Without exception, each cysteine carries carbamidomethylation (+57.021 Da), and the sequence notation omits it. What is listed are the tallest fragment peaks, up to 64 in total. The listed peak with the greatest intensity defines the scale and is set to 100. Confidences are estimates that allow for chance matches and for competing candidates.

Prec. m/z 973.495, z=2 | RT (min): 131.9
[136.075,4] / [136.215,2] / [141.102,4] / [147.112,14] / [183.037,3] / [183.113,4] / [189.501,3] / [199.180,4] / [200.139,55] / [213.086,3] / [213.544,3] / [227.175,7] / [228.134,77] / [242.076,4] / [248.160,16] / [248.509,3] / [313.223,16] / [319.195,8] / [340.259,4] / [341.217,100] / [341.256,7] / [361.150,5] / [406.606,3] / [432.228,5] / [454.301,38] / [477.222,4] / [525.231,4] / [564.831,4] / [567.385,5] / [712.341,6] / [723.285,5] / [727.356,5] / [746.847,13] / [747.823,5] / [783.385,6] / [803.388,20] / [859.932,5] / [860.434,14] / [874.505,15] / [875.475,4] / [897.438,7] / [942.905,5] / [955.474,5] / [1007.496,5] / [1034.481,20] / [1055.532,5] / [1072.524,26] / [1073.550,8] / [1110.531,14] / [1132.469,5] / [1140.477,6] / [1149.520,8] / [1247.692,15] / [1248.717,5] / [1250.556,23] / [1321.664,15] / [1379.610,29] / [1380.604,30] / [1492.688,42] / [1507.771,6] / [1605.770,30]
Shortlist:
- NLIIIETDHNAYTEATK 99%
Modified residues: none
Molecular formula: C85H136N22O30
Source protein: Splicing factor 3B subunit 3 (SF3B3, Q15393)
Residues: 796-812
Neutral mass: 1944.975 Da
Order taken from the database: N1-L2, H9-N10, A11-E14
Peak labels:
  147.11 y1
  248.16 y2
  319.20 y3
  783.39 y7
  1034.48 y9
  1149.52 y10
  1250.56 y11
  1379.61 y12
  1492.69 y13
  746.85 y13^2
  1605.77 y14
  803.39 y14^2
  859.93 y15^2
  228.13 b2
  341.22 b3
  454.30 b4
  567.39 b5
  200.14 a2
  313.22 a3
  199.18 LI-CO internal
  227.18 LI internal
  340.26 LII internal
  136.08 Y immonium
  1380.60 y12 M+1

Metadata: The biological source of the sample is Homo sapiens. Fragmented using HCD.